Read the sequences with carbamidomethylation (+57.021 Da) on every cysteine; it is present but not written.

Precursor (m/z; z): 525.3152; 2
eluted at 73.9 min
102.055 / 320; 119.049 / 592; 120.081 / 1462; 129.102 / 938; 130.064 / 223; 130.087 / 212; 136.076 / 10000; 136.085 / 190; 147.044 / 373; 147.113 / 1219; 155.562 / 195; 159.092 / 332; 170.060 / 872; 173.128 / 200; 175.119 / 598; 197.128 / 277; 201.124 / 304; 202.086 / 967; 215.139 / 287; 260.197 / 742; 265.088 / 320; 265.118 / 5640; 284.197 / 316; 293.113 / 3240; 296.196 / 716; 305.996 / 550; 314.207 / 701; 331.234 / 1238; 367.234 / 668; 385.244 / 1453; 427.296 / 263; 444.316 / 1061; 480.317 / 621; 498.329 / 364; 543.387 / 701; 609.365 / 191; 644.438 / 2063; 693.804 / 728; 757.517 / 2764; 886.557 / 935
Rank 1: YEITVLAIK (prob. 99%)
Formula: C50H84N10O14
Monoisotopic mass: 1048.6168 Da
Explained intensity: 78%
Taxon: Clostridioides difficile
Neutral mass: 1048.616 Da
Identified fragments:
  102.055 immonium E
  129.102 y1-H2O+
  130.087 y1-NH3+
  136.076 immonium Y
  147.113 y1+
  173.128 int(TV-CO)
  197.128 int(IT-H2O)
  201.124 int(TV)
  215.139 int(IT)
  260.197 y2+
  265.118 a2+
  284.197 int(VLA)
  293.113 b2+
  314.207 y3-NH3+
  331.234 y3+
  385.244 int(TVLA)
  427.296 y4-NH3+
  444.316 y4+
  543.387 y5+
  644.438 y6+
  757.517 y7+
  886.557 y8+

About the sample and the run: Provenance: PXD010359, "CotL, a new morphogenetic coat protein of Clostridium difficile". Species sampled: Clostridioides difficile 630. The sample: strain: 630; material: spores; extract: total spore proteins, urea 8 M. The digesting enzyme was trypsin. Instrument: Q Exactive HF, HCD.